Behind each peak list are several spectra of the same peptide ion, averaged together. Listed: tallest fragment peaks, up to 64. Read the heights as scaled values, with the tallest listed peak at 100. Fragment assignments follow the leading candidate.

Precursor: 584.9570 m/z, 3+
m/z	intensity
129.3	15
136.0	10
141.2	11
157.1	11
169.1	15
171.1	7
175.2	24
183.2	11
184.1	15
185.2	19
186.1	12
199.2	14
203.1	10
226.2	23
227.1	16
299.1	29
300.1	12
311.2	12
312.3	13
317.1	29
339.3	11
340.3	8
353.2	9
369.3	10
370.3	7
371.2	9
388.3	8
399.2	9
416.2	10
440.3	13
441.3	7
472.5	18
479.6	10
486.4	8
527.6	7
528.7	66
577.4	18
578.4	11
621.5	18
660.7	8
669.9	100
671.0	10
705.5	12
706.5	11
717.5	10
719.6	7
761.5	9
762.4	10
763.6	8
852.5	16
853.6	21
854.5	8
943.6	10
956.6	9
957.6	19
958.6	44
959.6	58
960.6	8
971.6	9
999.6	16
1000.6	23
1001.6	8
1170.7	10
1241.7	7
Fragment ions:
m/z 175.2: y(1)
m/z 312.3: y(2)
m/z 369.3: y(3)
m/z 440.3: y(4)
m/z 577.4: y(5)
m/z 705.5: y(6)
m/z 353.2: y(6)^2
m/z 852.5: y(7)
m/z 999.6: y(8)
m/z 203.1: b(2)
m/z 317.1: b(3)
m/z 416.2: b(4)
m/z 299.1: b(3)-H2O
m/z 399.2: b(4)-NH3
m/z 388.3: a(4)
m/z 185.2: b(2)-H2O or y(3)^2
Top candidate: N[Deamidated]SNVPAGLFFQHAGHR 75%; or NSN[Deamidated]VPAGLFFQHAGHR 20%
The peaks do not settle the modification site.

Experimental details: In terms of species, the sample is from Zea mays. Fragmentation = HCD. Fragment m/z values are accurate only to about 0.5.